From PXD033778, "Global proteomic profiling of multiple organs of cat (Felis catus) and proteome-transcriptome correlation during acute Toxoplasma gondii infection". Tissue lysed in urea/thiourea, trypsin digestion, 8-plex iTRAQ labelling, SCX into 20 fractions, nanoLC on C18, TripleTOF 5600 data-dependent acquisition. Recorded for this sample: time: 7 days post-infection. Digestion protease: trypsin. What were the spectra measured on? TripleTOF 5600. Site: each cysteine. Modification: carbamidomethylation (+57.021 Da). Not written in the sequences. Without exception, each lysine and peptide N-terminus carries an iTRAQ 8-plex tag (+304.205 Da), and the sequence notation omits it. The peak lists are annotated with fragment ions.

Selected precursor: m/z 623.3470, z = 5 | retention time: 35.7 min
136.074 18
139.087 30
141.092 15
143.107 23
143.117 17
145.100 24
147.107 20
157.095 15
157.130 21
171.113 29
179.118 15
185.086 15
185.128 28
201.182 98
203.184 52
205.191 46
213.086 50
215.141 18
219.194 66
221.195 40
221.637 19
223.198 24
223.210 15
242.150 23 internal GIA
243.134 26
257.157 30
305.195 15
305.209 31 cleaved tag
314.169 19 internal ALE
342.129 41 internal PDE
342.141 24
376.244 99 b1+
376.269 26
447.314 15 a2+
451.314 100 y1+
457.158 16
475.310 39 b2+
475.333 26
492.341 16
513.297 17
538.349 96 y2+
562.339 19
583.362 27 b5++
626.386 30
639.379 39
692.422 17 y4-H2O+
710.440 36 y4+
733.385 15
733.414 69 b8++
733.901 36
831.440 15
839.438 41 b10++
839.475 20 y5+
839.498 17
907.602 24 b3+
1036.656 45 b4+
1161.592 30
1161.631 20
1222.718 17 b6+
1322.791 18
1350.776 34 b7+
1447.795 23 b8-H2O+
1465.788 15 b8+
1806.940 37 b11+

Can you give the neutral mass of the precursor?
3111.699 Da. Working: subtract the proton mass 1.00728 from the m/z, then multiply by 5.

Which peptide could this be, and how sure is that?
AVKEEGQDPDELGIALEATSK
Probability: 99%

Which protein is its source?
Scaffold attachment factor B2 (SAFB2, A0ABI7ZP83), residues 166 to 186.